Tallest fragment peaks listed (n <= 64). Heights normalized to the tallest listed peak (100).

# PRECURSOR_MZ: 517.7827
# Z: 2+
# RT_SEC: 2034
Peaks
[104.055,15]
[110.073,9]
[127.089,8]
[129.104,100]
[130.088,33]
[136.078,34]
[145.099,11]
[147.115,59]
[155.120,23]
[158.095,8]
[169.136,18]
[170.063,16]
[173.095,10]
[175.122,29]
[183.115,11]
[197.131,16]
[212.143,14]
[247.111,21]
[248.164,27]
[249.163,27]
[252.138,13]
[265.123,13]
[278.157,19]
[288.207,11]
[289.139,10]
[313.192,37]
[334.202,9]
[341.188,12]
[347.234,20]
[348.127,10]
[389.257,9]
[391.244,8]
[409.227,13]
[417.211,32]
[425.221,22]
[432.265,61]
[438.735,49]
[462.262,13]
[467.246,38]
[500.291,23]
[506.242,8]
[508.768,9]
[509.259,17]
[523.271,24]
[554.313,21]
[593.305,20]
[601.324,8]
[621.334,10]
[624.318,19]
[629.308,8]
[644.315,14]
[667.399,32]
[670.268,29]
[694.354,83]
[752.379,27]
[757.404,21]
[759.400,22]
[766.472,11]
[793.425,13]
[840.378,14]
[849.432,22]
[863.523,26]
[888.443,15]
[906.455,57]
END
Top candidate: KGPMTEIMK (confidence 99%)
Modified residues: none
Calculated monoisotopic mass: 1033.5300 Da
Explained intensity: 30%
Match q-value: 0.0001
Protein's organism: Brochothrix thermosphacta
Identified fragments: 104.055: immonium M; 129.104: y_1-H2O; 130.088: y_1-NH3; 147.115: y_1; 278.157: y_2; 391.244: y_3; 425.221: y_7 2+; 508.768: prec-H2O 2+; 621.334: y_5; 644.315: b_6; 752.379: y_6; 757.404: b_7; 849.432: y_7; 888.443: b_8; 906.455: y_8

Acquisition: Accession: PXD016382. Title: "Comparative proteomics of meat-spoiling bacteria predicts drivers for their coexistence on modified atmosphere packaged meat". Experimental condition: material: bacterial cells; medium: meat simulation medium; time: exponential growth phase. Proteins were subjected to digestion with trypsin. Which instrument and fragmentation? Q Exactive HF-X and HCD.